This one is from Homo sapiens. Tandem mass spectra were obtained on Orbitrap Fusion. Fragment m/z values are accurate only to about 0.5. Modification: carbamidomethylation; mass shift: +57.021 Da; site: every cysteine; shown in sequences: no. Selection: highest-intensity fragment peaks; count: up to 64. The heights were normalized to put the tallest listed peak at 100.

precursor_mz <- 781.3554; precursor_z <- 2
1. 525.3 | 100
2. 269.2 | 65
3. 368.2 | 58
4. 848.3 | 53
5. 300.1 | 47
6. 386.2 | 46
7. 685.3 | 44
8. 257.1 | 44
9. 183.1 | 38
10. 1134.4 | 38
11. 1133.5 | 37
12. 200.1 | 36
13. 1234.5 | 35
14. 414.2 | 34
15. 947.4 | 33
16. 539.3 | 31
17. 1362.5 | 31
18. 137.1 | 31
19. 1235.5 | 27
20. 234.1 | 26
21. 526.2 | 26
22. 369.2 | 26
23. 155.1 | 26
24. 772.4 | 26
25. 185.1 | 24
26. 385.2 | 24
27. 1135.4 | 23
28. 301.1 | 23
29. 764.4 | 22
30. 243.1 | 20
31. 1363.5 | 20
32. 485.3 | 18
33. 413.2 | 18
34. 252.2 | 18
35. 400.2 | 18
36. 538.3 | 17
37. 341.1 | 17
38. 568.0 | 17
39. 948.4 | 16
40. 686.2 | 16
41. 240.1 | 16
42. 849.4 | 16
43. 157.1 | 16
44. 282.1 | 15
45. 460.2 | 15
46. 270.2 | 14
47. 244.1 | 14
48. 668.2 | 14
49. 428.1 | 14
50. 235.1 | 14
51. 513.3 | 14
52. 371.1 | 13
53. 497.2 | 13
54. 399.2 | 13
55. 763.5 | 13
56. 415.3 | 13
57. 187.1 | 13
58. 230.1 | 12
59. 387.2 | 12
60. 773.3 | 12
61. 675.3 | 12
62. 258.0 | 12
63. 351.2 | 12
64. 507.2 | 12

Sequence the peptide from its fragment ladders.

The precursor at m/z 781.3554 with charge 2+ has a neutral mass of 1560.696 Da.

Take water plus a proton (19.018) as the start and read the y series from the C-terminus:
y ion 155.1: +136.1 = a gap, not read here
y ion 341.1: +186.0 = a gap that fits W, or A + D, or E + G, or S + V (order open)
y ion 428.1: +87.0 = S
y ion 525.3: +97.2 = P
y ion 685.3: +160.0 = C(+57.02)
y ion 848.3: +163.0 = Y
y ion 947.4: +99.1 = V
y ion 1133.5: +186.1 = a gap that fits W, or A + D, or E + G, or S + V (order open)
y ion 1234.5: +101.0 = T
y ion 1362.5: +128.0 = a gap that fits K/Q, or A + G (order open)
The gap from the last y ion to the whole peptide (MH+) is 199.2, which corresponds to a gap that fits A + K/Q (order open)

In the b series, reading runs from the N-terminus and begins at a proton (1.007):
b2 200.1: +199.1 = a gap that fits A + K/Q (order open)
b3 257.1: +57.0 = G
b ion 1134.4: +877.3 = a gap, not read here

Joining the ladders at b 257.1 and y 1234.5: 71.1 = A

That gives {199.1}GAT{186.1}VYCPS{186.0}{136.1}; these steps do not settle the rest.

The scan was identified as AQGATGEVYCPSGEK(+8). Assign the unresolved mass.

AQ weighs 199.096, for the gap of 199.1.
GE weighs 186.064, for the gap of 186.1.
GE weighs 186.064, for the gap of 186.0.
K(+8) weighs 136.109, for the gap of 136.1.
Peptide mass: 1560.697 Da (calculated).

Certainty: 99%
Explained peaks: y1 at 155.1; y3 at 341.1; y4 at 428.1; y5 at 525.3; y6 at 685.3; y7 at 848.3; y8 at 947.4; y10 at 1133.5; y11 at 1234.5; y13 at 1362.5; b2 at 200.1; b3 at 257.1; b11 at 1134.4; y1-H2O at 137.1; y5-H2O at 507.2; y6-NH3 at 668.2; b2-NH3 at 183.1; b3-NH3 at 240.1; a4 at 300.1; precursor-H2O++ at 772.4; y5 13C at 526.2; y6 13C at 686.2; y7 13C at 849.4; y8 13C at 948.4; b11 13C at 1135.4; y11 13C at 1235.5; y13 13C at 1363.5